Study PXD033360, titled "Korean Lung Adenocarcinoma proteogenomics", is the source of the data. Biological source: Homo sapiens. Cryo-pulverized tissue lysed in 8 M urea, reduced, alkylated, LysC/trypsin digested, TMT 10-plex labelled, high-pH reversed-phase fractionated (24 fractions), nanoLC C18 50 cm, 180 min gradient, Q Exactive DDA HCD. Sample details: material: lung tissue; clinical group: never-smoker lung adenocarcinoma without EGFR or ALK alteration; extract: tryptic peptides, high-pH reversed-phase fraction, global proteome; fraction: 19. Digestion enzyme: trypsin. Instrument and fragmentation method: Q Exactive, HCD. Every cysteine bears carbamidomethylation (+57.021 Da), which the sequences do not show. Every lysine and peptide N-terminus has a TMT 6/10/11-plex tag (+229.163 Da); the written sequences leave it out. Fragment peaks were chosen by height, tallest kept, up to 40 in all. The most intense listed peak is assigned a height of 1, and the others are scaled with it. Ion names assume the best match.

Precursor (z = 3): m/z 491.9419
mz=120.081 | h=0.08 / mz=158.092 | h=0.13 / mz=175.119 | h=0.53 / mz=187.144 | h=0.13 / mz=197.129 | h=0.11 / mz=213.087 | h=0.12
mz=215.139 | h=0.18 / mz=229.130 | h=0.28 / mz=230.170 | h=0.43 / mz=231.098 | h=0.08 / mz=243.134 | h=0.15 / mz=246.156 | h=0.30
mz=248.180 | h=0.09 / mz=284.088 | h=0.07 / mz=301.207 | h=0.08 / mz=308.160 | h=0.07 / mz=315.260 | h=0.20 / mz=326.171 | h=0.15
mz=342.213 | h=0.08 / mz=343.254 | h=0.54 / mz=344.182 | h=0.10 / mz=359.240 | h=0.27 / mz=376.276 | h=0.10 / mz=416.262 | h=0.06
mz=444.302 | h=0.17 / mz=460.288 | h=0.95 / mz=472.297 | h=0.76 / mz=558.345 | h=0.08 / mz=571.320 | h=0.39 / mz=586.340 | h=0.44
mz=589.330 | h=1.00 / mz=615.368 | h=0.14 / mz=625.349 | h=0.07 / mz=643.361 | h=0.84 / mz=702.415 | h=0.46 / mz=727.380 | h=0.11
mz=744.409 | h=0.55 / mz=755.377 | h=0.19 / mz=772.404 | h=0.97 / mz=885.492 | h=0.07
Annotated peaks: 175.119 [y(1)] | 246.156 [y(2)] | 359.240 [y(3)] | 460.288 [y(4)] | 589.330 [y(5)] | 702.415 [y(6)] | 343.254 [b(1)] | 472.297 [b(2)] | 586.340 [b(3)] | 643.361 [b(4)] | 772.404 [b(5)] | 885.492 [b(6)] | 158.092 [y(1)-NH3] | 229.130 [y(2)-NH3] | 342.213 [y(3)-NH3] | 571.320 [y(5)-H2O] | 625.349 [b(4)-H2O] | 755.377 [b(5)-NH3] | 315.260 [a(1)] | 444.302 [a(2)] | 558.345 [a(3)] | 615.368 [a(4)] | 744.409 [a(5)] | 187.144 [int(TI-CO)] | 197.129 [int(TI-H2O)] | 213.087 [int(ET-H2O)] | 215.139 [int(TI)] | 231.098 [int(ET)] | 243.134 [int(EI)] | 326.171 [int(IET-H2O)] | 344.182 [int(IET)] | 230.170 [whole tag]
Likeliest peptide: LENGEIETIAR
Estimated confidence: near certain
Lower-ranked matches: none
Modifications: only the fixed ones | Molecular formula: C60[13C]4H109N16[15N]O22 | Calculated mass: 1472.8038 Da | Matched intensity: 94% | Bonds covered: 10 of 10 | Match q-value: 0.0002 | Neutral mass: 1472.804 Da | Order not fixed by the main ion series: none